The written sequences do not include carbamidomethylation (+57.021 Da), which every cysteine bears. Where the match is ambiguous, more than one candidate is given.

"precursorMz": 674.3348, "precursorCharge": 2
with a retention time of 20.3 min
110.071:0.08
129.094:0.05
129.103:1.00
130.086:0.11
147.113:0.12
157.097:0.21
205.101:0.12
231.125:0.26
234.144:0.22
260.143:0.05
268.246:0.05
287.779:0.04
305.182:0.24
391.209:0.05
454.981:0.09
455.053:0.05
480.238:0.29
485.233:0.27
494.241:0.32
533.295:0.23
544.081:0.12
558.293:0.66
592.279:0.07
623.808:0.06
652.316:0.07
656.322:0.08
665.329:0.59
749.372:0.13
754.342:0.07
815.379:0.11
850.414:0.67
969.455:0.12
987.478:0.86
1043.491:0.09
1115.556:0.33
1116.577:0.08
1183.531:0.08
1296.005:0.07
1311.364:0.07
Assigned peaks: 147.113: y1 +K, 234.144: y2 +S, 305.182: y3 +A, 533.295: y5 +LD, 749.372: y7 +TD, 850.414: y8 +T, 987.478: y9 +H, 494.241: y9^2, 1115.556: y10 +K, 558.293: y10^2, 623.808: y11^2 +M, 815.379: b7, 1043.491: b9 +LD, 129.103: y1-H2O, 130.086: y1-NH3, 969.455: y9-H2O, 485.233: y9-H2O^2, 480.238: b4-H2O, 1183.531: b11-H2O, 592.279: b11-H2O^2, 205.101: a2, 665.329: p-H2O^2, 260.143: int. MK, 110.071: imm H
Peptide candidates:
- TMKHTTDLDASK [firm]
Calculated monoisotopic mass: 1346.6500 Da
Share of listed intensity explained: 83%
Cleavages seen: 9 of 11
From protein: Creatine kinase U-type, mitochondrial (CKMT1A, P12532)
Location: 137-148
Protein's organism: Homo sapiens
Measured neutral mass: 1346.655 Da

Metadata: The sample was obtained from Homo sapiens. The peptides result from digestion with trypsin. Fragmentation by HCD.